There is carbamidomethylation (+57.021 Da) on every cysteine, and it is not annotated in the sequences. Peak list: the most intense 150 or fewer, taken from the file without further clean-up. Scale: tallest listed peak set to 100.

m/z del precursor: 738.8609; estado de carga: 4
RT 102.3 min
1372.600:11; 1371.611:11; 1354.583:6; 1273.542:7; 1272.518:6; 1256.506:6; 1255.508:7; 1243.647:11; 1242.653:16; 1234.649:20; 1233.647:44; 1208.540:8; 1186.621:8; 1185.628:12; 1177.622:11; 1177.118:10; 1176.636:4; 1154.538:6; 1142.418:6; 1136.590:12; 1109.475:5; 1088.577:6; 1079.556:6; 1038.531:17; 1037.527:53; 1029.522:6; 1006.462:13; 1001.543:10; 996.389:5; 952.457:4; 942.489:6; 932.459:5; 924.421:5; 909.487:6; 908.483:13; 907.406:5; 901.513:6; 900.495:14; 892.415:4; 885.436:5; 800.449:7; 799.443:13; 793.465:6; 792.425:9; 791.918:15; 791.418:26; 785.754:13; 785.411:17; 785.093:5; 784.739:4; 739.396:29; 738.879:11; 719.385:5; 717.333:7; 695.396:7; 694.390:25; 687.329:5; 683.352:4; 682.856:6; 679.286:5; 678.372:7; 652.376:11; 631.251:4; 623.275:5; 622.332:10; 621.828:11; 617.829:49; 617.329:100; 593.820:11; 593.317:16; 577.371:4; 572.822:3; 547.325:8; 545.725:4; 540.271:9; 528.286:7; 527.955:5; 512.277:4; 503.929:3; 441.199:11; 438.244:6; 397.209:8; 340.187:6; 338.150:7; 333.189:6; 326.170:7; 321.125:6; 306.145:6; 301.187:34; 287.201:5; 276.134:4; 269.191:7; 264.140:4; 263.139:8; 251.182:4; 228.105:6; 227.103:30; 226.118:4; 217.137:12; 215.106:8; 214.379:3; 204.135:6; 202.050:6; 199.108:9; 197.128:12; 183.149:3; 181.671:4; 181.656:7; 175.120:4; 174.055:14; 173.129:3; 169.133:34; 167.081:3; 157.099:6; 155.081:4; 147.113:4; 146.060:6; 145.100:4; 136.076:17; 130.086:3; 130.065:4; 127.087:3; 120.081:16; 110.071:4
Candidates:
1. W[+31.9898]FDTNYHYLVPEIGPSTTFTLHPGK, 85%
Modifications: dioxidation on W1
Formula: C139H194N32O40
Intensity explained: 33%
From protein: 5-methyltetrahydropteroyltriglutamate--homocysteine methyltransferase (metE, P9WK07)
Residues the ladder does not order: W1-H7, Y8-L9, P11-E12, T20-L21
Peak assignments: 301.187 y3; 791.418 y15 2+; 136.076 imm(Y); 1242.653 y12; 120.081 imm(F); 593.317 y11 2+; 791.918 y15 2+ iso1; 900.495 y8; 799.443 y7; 1185.628 y11; 621.828 y12 2+; 1177.622 y21-H2O 2+ iso1; 652.376 y6; 593.820 y11 2+ iso1; 1371.611 b10; 1243.647 y12 iso1; 622.332 y12 2+ iso1; 1177.118 y21-H2O 2+; 1001.543 y9; 792.425 y15 2+ iso2; 1186.621 y11 iso1; 397.209 internal PEIG; 678.372 y13 2+; 800.449 y7 iso1; 326.170 internal VPE; 338.150 a2; 528.286 y15 3+ iso1; 1255.508 b9-NH3; 438.244 y4; 1272.518 b9; 1088.577 y10; 340.187 internal PEI; 1142.418 b8-NH3; 1256.506 b9-NH3 iso1; 204.135 y2; 1354.583 b10-NH3; 924.421 b15-NH3 2+; 527.955 y15 3+; 996.389 b7; 110.071 imm(H); 147.113 y1; 130.086 y1-NH3

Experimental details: Material from Mycobacterium tuberculosis H37Rv was analysed. The proteins were cleaved with trypsin. The experiment used Orbitrap Eclipse as its mass spectrometer.